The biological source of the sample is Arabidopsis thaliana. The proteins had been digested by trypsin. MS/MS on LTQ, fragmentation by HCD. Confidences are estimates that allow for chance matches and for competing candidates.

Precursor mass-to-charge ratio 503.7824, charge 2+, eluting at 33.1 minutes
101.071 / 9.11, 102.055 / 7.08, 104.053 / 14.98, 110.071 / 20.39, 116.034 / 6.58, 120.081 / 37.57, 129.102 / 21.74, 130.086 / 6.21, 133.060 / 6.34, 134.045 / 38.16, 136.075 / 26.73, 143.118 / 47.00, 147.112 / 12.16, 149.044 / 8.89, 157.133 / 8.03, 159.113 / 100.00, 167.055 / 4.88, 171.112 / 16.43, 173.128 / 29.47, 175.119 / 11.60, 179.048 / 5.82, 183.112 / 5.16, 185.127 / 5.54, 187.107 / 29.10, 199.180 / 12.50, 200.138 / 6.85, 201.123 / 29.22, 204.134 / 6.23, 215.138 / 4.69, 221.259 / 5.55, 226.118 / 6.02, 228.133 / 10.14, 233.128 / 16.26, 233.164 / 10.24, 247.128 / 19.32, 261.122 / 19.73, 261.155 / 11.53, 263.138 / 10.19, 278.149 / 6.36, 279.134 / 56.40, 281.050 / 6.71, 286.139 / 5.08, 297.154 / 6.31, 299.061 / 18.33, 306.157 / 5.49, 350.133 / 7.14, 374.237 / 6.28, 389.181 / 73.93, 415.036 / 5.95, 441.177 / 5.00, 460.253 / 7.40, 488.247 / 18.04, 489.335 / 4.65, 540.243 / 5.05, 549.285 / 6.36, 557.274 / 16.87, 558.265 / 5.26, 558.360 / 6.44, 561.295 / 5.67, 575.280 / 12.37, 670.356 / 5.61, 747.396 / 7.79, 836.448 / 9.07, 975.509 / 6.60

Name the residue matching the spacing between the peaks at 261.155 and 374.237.
Difference 113.082, in line with leucine or isoleucine (L/I) (residue mass 113.084).

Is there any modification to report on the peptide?
No reportable modification.

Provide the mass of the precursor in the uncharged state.
1005.550 Da, i.e. (m/z − 1.00728) × 2.

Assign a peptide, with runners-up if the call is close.
GLDYALLNK
Conf.: confident, 99%
Close rivals: none

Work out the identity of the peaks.
y1 +K at 147.11 | y2 +N at 261.16 | y3 +L at 374.24 | y5 +AL at 558.36 | y7 +DY at 836.45 | b2 +GL at 171.11 | b3 +D at 286.14 | y1-H2O at 129.10 | y1-NH3 at 130.09 | a2 at 143.12 | imm. Y at 136.08

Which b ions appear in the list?
b2 and b3.